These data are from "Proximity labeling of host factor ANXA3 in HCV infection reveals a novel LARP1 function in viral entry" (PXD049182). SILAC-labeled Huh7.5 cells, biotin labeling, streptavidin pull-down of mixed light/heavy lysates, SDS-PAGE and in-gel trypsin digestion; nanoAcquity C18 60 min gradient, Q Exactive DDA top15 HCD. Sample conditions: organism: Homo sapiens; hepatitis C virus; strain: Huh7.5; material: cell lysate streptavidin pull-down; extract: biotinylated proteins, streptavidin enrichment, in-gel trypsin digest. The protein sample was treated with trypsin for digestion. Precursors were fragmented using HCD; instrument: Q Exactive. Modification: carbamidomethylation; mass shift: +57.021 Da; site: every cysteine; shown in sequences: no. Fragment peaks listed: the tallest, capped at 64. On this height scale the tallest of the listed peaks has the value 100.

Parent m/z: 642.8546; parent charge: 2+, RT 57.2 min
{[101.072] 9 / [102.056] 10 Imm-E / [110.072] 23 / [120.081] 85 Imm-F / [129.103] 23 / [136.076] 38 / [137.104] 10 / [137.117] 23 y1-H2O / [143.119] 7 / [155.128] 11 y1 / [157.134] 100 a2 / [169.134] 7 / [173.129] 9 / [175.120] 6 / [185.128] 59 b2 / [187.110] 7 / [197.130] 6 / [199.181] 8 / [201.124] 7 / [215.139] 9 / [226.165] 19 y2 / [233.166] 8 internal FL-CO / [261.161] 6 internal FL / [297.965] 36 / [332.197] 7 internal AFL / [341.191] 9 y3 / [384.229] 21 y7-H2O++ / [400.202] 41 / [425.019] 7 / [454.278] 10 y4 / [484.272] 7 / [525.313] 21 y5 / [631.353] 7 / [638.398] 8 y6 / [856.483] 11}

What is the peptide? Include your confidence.
ALEDAFLAIDAK(+8)
Est. probability: 0.99
Competing matches: none found

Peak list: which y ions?
y1, y2, y3, y4, y5 and y6.

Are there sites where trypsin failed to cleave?
The peptide contains none.

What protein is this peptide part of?
Protein phosphatase 1G (PPM1G, O15355, Homo sapiens), residues 93 to 104.

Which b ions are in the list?
b2.